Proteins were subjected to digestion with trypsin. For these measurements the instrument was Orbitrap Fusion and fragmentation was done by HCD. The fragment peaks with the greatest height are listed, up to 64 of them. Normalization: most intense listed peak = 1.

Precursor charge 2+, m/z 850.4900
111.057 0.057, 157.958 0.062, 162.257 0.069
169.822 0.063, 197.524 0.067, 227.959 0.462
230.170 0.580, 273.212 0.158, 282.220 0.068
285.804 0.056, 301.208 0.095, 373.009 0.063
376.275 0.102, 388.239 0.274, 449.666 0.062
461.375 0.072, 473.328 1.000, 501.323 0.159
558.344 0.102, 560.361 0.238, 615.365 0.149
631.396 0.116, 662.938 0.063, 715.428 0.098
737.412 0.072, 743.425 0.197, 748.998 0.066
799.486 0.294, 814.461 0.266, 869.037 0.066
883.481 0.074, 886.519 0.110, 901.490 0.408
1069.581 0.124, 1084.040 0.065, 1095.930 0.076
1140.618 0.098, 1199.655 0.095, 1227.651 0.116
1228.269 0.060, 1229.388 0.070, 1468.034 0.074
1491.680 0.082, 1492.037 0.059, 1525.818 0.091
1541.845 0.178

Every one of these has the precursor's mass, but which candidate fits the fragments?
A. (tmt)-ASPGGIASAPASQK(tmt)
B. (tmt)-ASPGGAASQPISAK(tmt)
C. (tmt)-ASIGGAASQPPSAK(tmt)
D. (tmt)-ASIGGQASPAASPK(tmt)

It is D, (tmt)-ASIGGQASPAASPK(tmt). b and y ions matched in the spectrum: 3 for A, 3 for B, 9 for C and 18 for D.

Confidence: very strong
Ion assignments:
- y2, 473.328
- intact tag, 230.170
- b8, 901.490
- y6, 799.486
- b2, 388.239
- b7, 814.461
- y3, 560.361
- b6, 743.425
- b3, 501.323
- a1, 273.212
- b5, 615.365
- b10, 1069.581
- b12, 1227.651
- y4, 631.396
- y7, 886.519
- b4, 558.344
- y1, 376.275
- a6, 715.428
- b11, 1140.618
- b1, 301.208
- y11, 1199.655
- b8-H2O, 883.481